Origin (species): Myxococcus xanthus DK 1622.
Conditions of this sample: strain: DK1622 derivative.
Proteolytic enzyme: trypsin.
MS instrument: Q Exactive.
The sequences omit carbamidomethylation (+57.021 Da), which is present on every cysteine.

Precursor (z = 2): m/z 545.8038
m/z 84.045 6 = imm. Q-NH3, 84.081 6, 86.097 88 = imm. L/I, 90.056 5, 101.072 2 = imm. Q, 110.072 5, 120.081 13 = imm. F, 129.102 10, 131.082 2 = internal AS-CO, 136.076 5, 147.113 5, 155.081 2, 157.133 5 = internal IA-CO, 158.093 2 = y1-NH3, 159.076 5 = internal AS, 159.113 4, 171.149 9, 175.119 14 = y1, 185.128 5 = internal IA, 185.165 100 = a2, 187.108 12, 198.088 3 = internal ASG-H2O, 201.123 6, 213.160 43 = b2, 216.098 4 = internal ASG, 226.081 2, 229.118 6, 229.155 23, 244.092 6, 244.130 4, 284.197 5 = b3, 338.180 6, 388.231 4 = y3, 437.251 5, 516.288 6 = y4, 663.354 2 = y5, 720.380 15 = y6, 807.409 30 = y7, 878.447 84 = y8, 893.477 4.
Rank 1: VIASGFQNVR (very strong, 99%)
Mods: none; Formula: C48H79N15O14; Calculated mass: 1089.5931 Da; Bonds covered: 7 of 9; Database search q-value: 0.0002; Source protein: Lipoprotein (MXAN_2866, Q1D8E6); Location: 254-263; Species: Myxococcus xanthus; Residues the ladder does not order: V1-I2, N8-V9